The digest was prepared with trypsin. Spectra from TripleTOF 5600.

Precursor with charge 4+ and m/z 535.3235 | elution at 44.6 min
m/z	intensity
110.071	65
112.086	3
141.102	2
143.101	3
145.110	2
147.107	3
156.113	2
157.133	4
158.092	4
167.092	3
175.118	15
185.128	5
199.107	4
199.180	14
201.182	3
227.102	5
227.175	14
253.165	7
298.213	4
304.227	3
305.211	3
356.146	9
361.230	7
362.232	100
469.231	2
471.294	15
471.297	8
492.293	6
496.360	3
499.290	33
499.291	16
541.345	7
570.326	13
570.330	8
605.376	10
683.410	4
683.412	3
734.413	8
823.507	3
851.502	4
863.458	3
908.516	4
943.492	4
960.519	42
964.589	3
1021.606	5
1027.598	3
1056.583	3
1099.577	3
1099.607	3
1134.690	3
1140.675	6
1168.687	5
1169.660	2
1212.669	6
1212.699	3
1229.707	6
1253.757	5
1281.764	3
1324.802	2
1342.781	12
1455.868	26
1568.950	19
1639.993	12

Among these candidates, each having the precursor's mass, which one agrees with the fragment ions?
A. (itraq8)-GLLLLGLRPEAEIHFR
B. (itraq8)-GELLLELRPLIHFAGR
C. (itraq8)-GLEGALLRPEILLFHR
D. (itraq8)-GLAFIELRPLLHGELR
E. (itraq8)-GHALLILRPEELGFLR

Choice E, (itraq8)-GHALLILRPEELGFLR. Series b and y, matched ions: 2 for A, 2 for B, 2 for C, 2 for D and 15 for E.

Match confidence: confident
Matched peaks: 110.071 imm H | 112.086 imm R-NH3 | 157.133 int(AL-CO) | 158.092 y1-NH3 | 175.118 y1 | 185.128 int(AL) | 199.107 int(PE-CO) | 199.180 int(LL-CO) | 227.102 int(PE) | 227.175 int(LL) | 298.213 int(ALL) | 305.211 cleaved tag | 356.146 int(PEE) | 362.232 b1 | 469.231 int(PEEL) | 471.297 a2 | 492.293 y4 | 496.360 int(LILR) | 499.291 b2 | 570.330 b3 | 605.376 y5 | 683.412 b4 | 734.413 y6 | 863.458 y7 | 943.492 y8-NH3 | 960.519 y8 | 1099.577 y9-NH3 | 1212.669 y10-NH3 | 1229.707 y10 | 1342.781 y11 | 1455.868 y12 | 1568.950 y13 | 1639.993 y14